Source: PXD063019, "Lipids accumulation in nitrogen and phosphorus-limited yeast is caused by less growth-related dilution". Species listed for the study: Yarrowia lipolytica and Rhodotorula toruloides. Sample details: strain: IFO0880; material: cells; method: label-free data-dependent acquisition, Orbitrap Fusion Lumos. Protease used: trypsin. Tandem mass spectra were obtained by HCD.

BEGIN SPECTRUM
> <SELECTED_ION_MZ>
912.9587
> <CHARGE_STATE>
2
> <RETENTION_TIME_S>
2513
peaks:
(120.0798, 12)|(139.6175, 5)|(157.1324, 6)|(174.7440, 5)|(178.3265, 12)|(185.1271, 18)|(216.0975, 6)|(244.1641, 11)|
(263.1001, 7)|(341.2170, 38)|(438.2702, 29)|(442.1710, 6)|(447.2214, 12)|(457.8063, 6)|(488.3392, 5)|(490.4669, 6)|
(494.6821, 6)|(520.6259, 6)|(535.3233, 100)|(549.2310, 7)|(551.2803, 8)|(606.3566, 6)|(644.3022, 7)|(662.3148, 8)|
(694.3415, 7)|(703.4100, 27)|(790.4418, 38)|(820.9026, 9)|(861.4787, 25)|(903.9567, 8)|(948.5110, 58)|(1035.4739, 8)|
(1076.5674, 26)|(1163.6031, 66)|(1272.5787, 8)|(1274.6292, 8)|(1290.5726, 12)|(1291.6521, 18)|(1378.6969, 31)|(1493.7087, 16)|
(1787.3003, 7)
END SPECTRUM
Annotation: {"immonium F": 120.0798, "a2": 157.1324, "b2": 185.1271, "internal-SQ": 216.0975, "y2": 244.1641, "internal-FD": 263.1001, "y3": 341.2170, "y4": 438.2702, "b4": 447.2214, "y5": 535.3233, "y6": 606.3566, "b6-H2O": 644.3022, "b6": 662.3148, "y7": 703.4100, "y8": 790.4418, "y16++": 820.9026, "y9": 861.4787, "parent-H2O++": 903.9567, "y10": 948.5110, "b10": 1035.4739, "y11": 1076.5674, "y12": 1163.6031, "b13-H2O": 1272.5787, "y13-NH3": 1274.6292, "b13": 1290.5726, "y13": 1291.6521, "y14": 1378.6969, "y15": 1493.7087}
Likeliest peptide: IAFDSQSQSASPAPPPPK
Confidence: 99%
Runners-up: none
Chemical formula: C81H125N21O27 | Monoisotopic mass: 1823.9054 Da | Matched intensity: 88% | Bond coverage: 15 of 17